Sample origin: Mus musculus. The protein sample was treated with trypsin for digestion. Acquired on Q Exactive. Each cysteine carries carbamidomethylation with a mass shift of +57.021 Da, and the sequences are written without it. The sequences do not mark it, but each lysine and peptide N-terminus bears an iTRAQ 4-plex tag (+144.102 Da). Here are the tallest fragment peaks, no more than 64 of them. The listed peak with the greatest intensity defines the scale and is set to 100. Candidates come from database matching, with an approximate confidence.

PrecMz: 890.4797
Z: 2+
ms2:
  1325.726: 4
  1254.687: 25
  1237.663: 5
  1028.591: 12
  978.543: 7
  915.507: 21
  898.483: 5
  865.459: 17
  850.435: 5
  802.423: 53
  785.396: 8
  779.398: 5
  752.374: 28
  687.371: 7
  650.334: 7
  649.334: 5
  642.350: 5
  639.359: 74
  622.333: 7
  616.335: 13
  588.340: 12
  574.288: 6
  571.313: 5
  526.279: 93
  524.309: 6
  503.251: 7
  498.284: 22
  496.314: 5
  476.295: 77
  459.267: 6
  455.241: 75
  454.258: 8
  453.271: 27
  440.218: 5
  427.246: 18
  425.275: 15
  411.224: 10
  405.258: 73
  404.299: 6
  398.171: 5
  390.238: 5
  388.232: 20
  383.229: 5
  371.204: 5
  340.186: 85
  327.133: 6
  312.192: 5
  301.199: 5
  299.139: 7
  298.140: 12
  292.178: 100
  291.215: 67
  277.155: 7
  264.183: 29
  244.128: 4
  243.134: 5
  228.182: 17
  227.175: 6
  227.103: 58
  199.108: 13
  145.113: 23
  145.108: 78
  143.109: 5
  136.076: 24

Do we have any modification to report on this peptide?
Nope.

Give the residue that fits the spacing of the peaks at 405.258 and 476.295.
The gap equals 71.037 and corresponds to alanine (A), which has a residue mass of 71.037.

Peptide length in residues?
Residue count: 12.

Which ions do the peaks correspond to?
291.215  y1
405.258  y2
476.295  y3
639.359  y4
802.423  y5
915.507  y6
1028.591  y7
1254.687  y9
1325.726  y10
292.178  b1
455.241  b2
526.279  b3
752.374  b5
865.459  b6
978.543  b7
388.232  y2-NH3
459.267  y3-NH3
622.333  y4-NH3
785.396  y5-NH3
898.483  y6-NH3
1237.663  y9-NH3
264.183  a1
427.246  a2
498.284  a3
199.108  int. PE-CO
227.103  int. PE
227.175  int. LL
243.134  int. EL
277.155  int. LY
298.140  int. APE
299.139  int. YY-CO
327.133  int. YY
340.186  int. PEL
390.238  int. LLY
398.171  int. YYA
411.224  int. APEL
440.218  int. LYY
453.271  int. PELL
616.335  int. PELLY
779.398  int. PELLYY
136.076  imm. Y
145.108  intact tag

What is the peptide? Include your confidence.
FYAPELLYYANK
Chance of being right: 0.99

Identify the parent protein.
Albumin (ALB, P02769, Bos taurus), residues 172 to 183.

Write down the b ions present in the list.
b1, b2, b3, b5, b6 and b7.

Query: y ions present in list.
y1, y2, y3, y4, y5, y6, y7, y9 and y10.